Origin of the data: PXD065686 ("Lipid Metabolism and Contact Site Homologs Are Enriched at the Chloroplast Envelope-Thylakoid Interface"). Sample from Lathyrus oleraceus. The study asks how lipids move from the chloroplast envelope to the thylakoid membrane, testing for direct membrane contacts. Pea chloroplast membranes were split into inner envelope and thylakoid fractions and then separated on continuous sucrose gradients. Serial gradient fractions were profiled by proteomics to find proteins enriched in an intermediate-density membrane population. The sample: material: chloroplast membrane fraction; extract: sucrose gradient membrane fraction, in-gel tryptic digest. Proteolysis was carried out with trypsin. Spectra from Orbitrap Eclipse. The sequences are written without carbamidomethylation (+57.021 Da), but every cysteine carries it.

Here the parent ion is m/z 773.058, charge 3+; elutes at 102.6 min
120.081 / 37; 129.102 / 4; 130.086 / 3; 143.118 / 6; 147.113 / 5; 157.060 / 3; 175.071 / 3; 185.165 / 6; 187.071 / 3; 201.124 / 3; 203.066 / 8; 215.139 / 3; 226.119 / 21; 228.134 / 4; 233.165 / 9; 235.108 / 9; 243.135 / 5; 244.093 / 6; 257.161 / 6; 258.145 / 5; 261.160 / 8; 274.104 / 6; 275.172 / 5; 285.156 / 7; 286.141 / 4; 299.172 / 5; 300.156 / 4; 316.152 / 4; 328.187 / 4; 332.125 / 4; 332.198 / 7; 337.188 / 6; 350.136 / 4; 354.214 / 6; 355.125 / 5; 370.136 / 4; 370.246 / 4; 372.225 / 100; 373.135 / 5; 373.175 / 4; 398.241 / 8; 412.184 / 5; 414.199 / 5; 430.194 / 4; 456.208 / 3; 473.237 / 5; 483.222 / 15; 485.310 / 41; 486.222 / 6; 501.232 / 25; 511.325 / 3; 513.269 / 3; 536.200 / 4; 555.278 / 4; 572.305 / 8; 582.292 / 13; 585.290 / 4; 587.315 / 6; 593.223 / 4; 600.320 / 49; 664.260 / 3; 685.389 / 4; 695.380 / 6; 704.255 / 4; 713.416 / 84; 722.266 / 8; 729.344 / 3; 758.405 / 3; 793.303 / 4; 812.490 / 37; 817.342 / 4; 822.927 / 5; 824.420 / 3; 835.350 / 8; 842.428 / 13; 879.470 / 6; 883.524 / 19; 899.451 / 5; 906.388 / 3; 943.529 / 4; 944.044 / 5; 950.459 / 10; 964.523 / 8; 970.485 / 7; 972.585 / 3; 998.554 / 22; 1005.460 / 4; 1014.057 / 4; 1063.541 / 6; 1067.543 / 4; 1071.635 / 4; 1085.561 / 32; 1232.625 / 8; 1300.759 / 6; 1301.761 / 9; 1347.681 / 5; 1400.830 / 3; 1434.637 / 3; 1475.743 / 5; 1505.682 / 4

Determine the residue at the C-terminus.
Lysine, i.e. K.

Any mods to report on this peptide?
Negative.

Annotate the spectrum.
[(147.11, "y1 +K"), (275.17, "y2 +Q"), (372.23, "y3 +P"), (485.31, "y4 +L"), (713.42, "y6 +LD"), (812.49, "y7 +V"), (883.52, "y8 +A"), (998.55, "y9 +D"), (1347.68, "y12 +DFS"), (1475.74, "y14 +GA"), (203.07, "b2 +SD"), (316.15, "b3 +L"), (373.18, "b4 +G"), (430.19, "b5 +G"), (501.23, "b6 +A"), (842.43, "b9 +VIE"), (899.45, "b10 +G"), (970.49, "b11 +A"), (1434.64, "b15"), (1505.68, "b16 +A"), (129.10, "y1-18"), (130.09, "y1-17"), (257.16, "y2-18"), (258.15, "y2-17"), (354.21, "y3-18"), (412.18, "b5-18"), (483.22, "b6-18"), (582.29, "b7-18"), (695.38, "b8-18"), (824.42, "b9-18"), (175.07, "a2"), (473.24, "a6"), (187.07, "internal-EG"), (215.14, "internal-IE-28"), (226.12, "internal-PQ"), (228.13, "internal-LGG"), (235.11, "internal-FS"), (243.14, "internal-IE"), (244.09, "internal-GAD"), (274.10, "internal-SDA"), (285.16, "internal-GGAV"), (286.14, "internal-DLG"), (299.17, "internal-LGGA"), (300.16, "internal-IEG"), (328.19, "internal-VLD"), (332.13, "internal-DFS-18"), (350.14, "internal-DFS"), (373.14, "internal-EGAD"), (120.08, "imm. F")]

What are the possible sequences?
SDLGGAVIEGADFSDAVLDLPQK (firm, 99%)

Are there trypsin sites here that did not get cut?
Zero.

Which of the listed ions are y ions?
y1, y2, y3, y4, y6, y7, y8, y9, y12 and y14.